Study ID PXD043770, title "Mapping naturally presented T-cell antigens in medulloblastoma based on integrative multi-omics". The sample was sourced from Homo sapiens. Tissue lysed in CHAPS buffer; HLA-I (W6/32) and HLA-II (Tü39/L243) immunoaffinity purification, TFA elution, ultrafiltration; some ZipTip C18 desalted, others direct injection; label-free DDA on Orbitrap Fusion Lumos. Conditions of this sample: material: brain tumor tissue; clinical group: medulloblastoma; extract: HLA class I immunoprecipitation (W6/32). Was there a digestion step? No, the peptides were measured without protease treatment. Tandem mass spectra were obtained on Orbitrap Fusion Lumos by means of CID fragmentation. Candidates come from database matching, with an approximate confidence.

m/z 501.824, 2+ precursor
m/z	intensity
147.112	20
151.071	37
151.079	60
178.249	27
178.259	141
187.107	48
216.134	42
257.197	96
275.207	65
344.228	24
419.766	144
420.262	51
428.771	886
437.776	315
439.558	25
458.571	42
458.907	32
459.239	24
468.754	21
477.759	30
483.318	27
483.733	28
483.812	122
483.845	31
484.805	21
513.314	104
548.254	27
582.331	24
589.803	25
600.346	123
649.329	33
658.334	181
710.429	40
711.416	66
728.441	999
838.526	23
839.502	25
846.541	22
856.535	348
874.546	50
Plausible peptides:
#1 RTVGVSKKK (near certain)
Mods: none | Elemental formula: C43H83N15O12 | Intensity explained: 71% | Backbone bonds with an ion: 5 of 8 | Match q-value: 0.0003 | Protein's organism: Homo sapiens
Peak assignments:
  728.44 b_7
  428.77 b_8^2
  856.54 b_8
  419.77 b_8-18^2
  600.35 b_6
  513.31 b_5
  257.20 y_2-18
  711.42 b_7-17
  275.21 y_2
  420.26 b_8-17^2
  187.11 internal VS
  216.13 internal SK
  710.43 b_7-18
  839.50 b_8-17
  582.33 b_6-18
  344.23 internal SKK
  838.53 b_8-18
  846.54 y_8
  147.11 y_1